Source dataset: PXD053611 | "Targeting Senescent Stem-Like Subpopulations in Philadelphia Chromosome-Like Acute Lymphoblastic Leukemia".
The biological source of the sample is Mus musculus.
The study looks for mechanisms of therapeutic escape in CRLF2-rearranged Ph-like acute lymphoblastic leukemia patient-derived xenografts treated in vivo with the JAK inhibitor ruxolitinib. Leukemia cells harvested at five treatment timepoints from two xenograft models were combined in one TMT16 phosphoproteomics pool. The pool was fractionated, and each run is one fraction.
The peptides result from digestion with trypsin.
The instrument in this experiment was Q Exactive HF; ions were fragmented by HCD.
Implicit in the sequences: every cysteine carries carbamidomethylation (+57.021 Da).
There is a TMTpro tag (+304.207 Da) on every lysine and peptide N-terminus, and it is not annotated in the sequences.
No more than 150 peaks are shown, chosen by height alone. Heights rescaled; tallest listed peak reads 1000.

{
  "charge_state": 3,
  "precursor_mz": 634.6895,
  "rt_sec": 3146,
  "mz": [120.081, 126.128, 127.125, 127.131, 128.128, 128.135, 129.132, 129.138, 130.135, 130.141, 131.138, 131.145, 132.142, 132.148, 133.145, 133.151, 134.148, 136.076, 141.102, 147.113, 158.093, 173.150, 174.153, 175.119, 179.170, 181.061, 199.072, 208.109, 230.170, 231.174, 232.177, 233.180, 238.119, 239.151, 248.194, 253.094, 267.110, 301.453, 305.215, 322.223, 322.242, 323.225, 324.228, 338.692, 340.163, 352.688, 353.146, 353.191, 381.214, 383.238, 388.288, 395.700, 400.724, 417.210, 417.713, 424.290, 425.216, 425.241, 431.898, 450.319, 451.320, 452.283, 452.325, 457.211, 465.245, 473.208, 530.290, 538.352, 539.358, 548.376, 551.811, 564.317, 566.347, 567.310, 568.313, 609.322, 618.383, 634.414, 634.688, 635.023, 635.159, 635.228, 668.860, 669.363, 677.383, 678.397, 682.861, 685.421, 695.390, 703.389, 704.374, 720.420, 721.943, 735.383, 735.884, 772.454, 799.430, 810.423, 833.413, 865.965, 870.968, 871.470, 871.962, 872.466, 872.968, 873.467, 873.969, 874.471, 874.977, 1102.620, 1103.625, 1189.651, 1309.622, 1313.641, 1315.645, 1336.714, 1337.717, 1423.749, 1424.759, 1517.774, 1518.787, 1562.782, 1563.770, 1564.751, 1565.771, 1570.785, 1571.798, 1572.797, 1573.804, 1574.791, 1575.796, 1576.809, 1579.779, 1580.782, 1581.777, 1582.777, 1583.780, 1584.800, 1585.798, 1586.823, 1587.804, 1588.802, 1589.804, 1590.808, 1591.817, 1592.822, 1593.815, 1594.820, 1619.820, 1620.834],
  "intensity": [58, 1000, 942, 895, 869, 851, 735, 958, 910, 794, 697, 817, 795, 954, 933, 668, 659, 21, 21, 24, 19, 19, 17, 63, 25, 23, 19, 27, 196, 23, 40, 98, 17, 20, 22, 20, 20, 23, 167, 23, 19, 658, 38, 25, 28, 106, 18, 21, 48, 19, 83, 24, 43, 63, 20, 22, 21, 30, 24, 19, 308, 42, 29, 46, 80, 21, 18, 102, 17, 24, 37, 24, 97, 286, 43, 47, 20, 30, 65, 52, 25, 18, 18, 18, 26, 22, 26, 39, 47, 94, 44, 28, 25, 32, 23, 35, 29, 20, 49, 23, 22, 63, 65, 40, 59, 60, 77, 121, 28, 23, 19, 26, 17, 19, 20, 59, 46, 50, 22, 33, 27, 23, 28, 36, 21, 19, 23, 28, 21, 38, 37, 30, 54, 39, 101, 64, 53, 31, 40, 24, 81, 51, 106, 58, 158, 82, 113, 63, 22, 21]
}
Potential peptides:
* CVRPAGNASFSK, 99%
Mods: only the fixed ones | Molecular formula: C70[13C]14H138N20[15N]4O23S | Calculated monoisotopic mass: 1901.0438 Da | Share of listed intensity explained: 73% | Organism: Mus musculus | Measured neutral mass: 1901.047 Da
Assignments:
ion	m/z
y1 +K	451.320
y2 +S	538.352
y3 +F	685.421
y4 +S	772.454
b1 +C	465.245
b2 +V	564.317
b3 +R	720.420
b7 2+	530.290
b9 2+ +AS	609.322
b10 2+ +F	682.861
b3-NH3	703.389
b4-NH3 2+	400.724
parent 3+	634.688
F immonium	120.081
intact tag	305.215
reporter	126.128
reporter	127.125
reporter	127.131
reporter	128.128
reporter	128.135
reporter	129.132
reporter	129.138
reporter	130.135
reporter	130.141
reporter	131.138
reporter	131.145
reporter	132.142
reporter	132.148
reporter	133.145
reporter	133.151
reporter	134.148
y1 iso1	452.325
y2 iso1	539.358
parent 3+ iso1	635.023